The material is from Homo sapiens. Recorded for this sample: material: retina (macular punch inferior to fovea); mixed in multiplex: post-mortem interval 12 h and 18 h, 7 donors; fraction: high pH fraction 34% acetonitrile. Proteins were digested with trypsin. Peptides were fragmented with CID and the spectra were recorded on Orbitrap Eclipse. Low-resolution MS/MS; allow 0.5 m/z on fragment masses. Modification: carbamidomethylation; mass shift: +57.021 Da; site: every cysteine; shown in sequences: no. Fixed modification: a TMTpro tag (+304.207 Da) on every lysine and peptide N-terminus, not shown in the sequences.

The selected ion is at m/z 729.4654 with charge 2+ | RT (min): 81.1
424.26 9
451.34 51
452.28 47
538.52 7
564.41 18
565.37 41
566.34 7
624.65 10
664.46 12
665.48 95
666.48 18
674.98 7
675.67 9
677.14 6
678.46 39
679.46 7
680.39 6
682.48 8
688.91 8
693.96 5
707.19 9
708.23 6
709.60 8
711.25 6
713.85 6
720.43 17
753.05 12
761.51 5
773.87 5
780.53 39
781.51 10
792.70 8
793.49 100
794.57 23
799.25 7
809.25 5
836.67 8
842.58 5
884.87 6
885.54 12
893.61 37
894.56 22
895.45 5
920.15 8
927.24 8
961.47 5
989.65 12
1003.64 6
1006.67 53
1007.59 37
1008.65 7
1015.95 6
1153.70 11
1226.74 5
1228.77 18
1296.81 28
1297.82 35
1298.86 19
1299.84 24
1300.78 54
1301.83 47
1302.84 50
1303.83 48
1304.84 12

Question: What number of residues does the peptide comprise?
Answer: A total of 7 residues.

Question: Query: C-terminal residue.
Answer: It is lysine (K).

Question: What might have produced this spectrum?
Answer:
  FLLDTLK (0.90)
  FILDTLK (0.10)

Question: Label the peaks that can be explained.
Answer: 424.26 (a1), 451.34 (y1), 564.41 (y2), 565.37 (b2), 566.34 (b2 iso1), 665.48 (y3), 666.48 (y3 iso1), 678.46 (b3), 679.46 (b3 iso1), 720.43 (precursor-H2O++), 780.53 (y4), 781.51 (y4 iso1), 793.49 (b4), 794.57 (b4 iso1), 893.61 (y5), 894.56 (b5), 895.45 (b5 iso1), 989.65 (b6-H2O or y6-NH3), 1006.67 (y6)

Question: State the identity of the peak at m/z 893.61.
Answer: m/z 893.61, ion y5, the last 5 residues (LDTLK), charge 1+.

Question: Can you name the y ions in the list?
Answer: y1, y2, y3, y4, y5 and y6.

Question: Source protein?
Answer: Bifunctional epoxide hydrolase 2 (EPHX2, P34913), residues 168 to 174; it is shared, with other genes numbering 2.

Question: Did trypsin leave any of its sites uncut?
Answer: Count: 0.